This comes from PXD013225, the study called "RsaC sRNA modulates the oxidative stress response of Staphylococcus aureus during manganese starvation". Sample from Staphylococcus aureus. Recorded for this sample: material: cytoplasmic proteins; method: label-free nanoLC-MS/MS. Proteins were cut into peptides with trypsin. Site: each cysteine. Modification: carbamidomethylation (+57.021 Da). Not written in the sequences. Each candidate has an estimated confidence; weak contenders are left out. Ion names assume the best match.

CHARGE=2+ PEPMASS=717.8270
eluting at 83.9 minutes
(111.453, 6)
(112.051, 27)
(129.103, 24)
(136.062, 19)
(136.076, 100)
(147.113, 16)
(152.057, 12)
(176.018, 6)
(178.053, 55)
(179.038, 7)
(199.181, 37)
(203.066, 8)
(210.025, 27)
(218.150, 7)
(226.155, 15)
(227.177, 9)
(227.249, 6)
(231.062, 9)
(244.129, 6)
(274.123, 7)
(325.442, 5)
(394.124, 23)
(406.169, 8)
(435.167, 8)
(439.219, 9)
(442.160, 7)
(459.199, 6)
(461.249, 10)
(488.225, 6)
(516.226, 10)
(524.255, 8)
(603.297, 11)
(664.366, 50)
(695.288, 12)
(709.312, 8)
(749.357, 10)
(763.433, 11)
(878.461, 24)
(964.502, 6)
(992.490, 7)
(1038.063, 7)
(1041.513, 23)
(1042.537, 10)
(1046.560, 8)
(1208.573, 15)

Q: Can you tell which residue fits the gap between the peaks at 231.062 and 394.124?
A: The step is 163.062; tyrosine (Y) has residue mass 163.063 and matches it.

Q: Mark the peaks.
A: 147.113 y1 +K, 439.219 y3 +YE, 664.366 y5 +PK, 763.433 y6 +V, 878.461 y7 +D, 231.062 b2 +DD, 394.124 b3 +Y, 129.103 y1-18, 203.066 a2, 709.312 p-17(2+), 442.160 int. DYY, 136.076 immonium Y

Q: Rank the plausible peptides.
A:
1. DDYYDVPKYEK 0.99

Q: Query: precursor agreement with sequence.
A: Calc. m/z 717.8248, error +3.0 ppm.

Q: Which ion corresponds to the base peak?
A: The peak at m/z 136.076 comes from immonium Y, that is, the immonium ion of tyrosine.

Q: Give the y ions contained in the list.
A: y1, y3, y5, y6 and y7.

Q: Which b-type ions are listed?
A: b2 and b3.